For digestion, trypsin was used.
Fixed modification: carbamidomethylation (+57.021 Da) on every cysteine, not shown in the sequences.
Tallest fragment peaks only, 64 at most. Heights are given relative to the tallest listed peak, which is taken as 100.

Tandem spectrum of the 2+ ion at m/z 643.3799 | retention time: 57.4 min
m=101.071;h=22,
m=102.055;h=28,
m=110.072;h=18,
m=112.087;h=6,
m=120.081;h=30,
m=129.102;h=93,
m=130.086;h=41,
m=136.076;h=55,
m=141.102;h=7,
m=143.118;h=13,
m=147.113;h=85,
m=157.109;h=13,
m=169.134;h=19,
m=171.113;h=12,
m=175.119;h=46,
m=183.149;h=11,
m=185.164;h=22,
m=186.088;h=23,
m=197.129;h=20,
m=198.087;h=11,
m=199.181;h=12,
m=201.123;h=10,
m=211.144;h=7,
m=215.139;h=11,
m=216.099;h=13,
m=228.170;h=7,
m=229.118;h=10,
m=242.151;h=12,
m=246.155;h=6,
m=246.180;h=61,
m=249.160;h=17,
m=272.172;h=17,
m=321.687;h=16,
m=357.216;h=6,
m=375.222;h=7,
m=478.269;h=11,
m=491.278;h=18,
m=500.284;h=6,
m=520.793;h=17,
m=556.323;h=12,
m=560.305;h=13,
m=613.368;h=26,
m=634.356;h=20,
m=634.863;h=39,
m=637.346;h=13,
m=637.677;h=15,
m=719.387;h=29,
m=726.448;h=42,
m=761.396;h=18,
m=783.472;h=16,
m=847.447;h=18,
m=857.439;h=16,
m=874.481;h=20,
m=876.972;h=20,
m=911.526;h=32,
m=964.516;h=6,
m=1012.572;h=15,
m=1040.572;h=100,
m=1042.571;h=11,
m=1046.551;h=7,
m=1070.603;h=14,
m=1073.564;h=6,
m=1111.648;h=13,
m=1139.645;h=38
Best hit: RLTELLGQEVK
Estimated confidence: 0.99
Error: +4.0 ppm
Matched intensity: 52%
Bonds covered: 7 of 10
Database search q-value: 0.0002
Measured neutral mass: 1284.745 Da
Annotation: y(1) +K at 147.113; y(2) +V at 246.180; y(3) +E at 375.222; y(5) +GQ at 560.305; b(4) at 500.284; b(5) +L at 613.368; b(6) +L at 726.448; b(7) +G at 783.472; b(8) +Q at 911.526; b(9) +E at 1040.572; b(9)^2 at 520.793; b(10) +V at 1139.645; y(1)-H2O at 129.102; y(1)-NH3 at 130.086; y(2)-H2O at 228.170; y(3)-H2O at 357.216; y(10)-H2O at 1111.648; y(10)-H2O^2 at 556.323; a(9) at 1012.572; p-NH3^2 at 634.863; Imm-Q at 101.071; Imm-E at 102.055; Imm-R-NH3 at 112.087